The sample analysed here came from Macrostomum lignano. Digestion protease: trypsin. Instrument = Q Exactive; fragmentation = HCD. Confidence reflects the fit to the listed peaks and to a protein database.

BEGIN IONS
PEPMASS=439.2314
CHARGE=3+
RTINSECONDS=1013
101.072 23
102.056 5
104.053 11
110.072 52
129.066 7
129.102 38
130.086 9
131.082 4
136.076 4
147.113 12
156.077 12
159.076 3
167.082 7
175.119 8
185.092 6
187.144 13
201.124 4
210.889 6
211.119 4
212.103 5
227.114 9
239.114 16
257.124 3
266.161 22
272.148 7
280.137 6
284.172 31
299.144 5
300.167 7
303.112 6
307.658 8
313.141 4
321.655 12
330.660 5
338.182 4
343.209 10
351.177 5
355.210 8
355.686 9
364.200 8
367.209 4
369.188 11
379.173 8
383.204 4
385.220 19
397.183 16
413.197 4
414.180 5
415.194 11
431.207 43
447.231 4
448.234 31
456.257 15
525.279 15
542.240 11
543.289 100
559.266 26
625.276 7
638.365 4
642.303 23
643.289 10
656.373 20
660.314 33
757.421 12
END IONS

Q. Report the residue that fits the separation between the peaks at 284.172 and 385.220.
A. A gap of 101.048 fits threonine (T), residue mass 101.048.

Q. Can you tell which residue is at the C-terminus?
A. Lysine, K.

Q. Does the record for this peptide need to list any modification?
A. None.

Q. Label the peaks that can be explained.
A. {"immonium Q": 101.072, "immonium M": 104.053, "immonium H": 110.072, "y1-H2O": 129.102, "y1-NH3": 130.086, "internal SA-CO": 131.082, "y1": 147.113, "internal SA": 159.076, "internal IS": 201.124, "internal TH-CO": 211.119, "internal TH": 239.114, "y2-H2O": 266.161, "y5++": 272.148, "b6++": 280.137, "y2": 284.172, "b4": 300.167, "internal GGGM": 303.112, "b7-H2O++": 321.655, "b7++": 330.660, "y3-H2O": 367.209, "y3": 385.220, "internal SATH": 397.183, "b5-H2O": 413.197, "b5-NH3": 414.180, "b5": 431.207, "y4": 456.257, "y5-H2O": 525.279, "b6-NH3": 542.240, "y5": 543.289, "b6": 559.266, "y6-H2O": 638.365, "b7-H2O": 642.303, "b7-NH3": 643.289, "y6": 656.373, "b7": 660.314, "y7": 757.421}

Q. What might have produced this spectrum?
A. KGGGMQTISATHK [99%]

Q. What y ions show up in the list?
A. y1, y2, y3, y4, y5, y6 and y7.

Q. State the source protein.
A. Paramyosin (A0A1I8JI03), residues 667 to 679; it is shared, with other genes numbering 3.

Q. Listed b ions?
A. b4, b5, b6 and b7.